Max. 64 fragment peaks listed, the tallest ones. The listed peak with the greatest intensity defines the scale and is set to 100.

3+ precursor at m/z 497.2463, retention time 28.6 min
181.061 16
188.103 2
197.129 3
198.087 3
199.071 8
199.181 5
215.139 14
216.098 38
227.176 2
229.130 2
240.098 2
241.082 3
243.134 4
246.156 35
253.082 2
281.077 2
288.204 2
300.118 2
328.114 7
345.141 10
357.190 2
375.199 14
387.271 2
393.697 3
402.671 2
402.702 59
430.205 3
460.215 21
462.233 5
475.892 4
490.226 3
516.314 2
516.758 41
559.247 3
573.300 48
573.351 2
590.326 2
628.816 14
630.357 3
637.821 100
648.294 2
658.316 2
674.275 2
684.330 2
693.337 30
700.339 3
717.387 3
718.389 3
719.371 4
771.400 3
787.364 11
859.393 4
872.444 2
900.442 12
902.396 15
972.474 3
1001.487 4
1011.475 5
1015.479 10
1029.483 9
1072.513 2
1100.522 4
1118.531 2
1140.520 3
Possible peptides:
#1 SQEIIDSARDEAR (confidence 99%)
Mods: none
Molecular formula: C59H100N20O25
Monoisotopic mass: 1488.7168 Da
Precursor error: +0.1 ppm
Explained intensity: 81%
Bonds covered: 9 of 12
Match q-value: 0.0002
Source protein: Gas vesicle protein (CT1907, Q8KB82)
Location: 73-85
Organism: Chlorobaculum tepidum
Precursor neutral mass: 1488.717 Da
Peaks accounted for:
m/z 188.10: y(3)^2+
m/z 198.09: b(2)-H2O
m/z 199.07: b(2)-NH3
m/z 199.18: int. II-CO
m/z 215.14: int. EI-CO
m/z 216.10: b(2)
m/z 227.18: int. II
m/z 229.13: y(2)-NH3
m/z 243.13: int. EI
m/z 246.16: y(2)
m/z 328.11: b(3)-NH3
m/z 345.14: b(3)
m/z 357.19: y(3)-H2O
m/z 375.20: y(3)
m/z 393.70: y(7)-H2O^2+
m/z 402.70: y(7)^2+
m/z 430.21: int. DSAR
m/z 460.22: y(8)^2+
m/z 490.23: y(4)
m/z 516.76: y(9)^2+
m/z 573.30: y(10)^2+
m/z 628.82: y(11)-H2O^2+
m/z 637.82: y(11)^2+
m/z 658.32: b(12)^2+
m/z 693.34: y(12)-NH3^2+
m/z 700.34: y(6)-NH3
m/z 787.36: y(7)-NH3
m/z 902.40: y(8)-NH3
m/z 1015.48: y(9)-NH3

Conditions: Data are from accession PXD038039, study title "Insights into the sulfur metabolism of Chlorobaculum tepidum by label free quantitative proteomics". The sample material stems from Chlorobaculum tepidum TLS. The sample: material: extracellular sulfur globules; time: 20 hours post incubation. For digestion, trypsin was used. The fragmentation method was HCD.